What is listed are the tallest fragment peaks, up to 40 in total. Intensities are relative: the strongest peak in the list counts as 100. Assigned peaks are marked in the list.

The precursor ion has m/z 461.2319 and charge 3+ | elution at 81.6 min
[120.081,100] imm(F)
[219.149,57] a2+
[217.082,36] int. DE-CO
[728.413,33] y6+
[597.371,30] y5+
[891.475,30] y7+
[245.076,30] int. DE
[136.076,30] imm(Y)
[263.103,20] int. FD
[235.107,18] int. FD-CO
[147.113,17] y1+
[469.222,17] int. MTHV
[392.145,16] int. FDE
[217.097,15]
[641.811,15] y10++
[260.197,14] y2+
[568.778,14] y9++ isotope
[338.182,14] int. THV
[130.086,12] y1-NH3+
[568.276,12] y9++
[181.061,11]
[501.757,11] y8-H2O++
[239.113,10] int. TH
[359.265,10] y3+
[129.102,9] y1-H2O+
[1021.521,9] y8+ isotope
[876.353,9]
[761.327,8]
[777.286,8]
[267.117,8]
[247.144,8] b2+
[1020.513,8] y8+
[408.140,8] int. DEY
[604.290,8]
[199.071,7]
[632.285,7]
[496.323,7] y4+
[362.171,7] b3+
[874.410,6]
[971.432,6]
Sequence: VFDEYMTHVLK [99%]
PTMs: none
Formula: C64H96N14O18S
Monoisotopic mass: 1380.6748 Da
Share of listed intensity explained: 87%
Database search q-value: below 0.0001
Organism: Chlamydomonas reinhardtii

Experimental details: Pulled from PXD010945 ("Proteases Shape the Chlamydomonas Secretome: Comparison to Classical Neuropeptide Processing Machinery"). The sample was prepared from Chlamydomonas reinhardtii. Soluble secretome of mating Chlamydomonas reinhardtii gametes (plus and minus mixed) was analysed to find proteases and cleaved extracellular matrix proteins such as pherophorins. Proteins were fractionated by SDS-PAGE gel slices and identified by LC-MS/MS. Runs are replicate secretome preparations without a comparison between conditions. Recorded for this sample: material: soluble secretome of mating gametes; extract: SDS-PAGE gel slice, tryptic digest. The protease here was trypsin. Recorded on Orbitrap Fusion.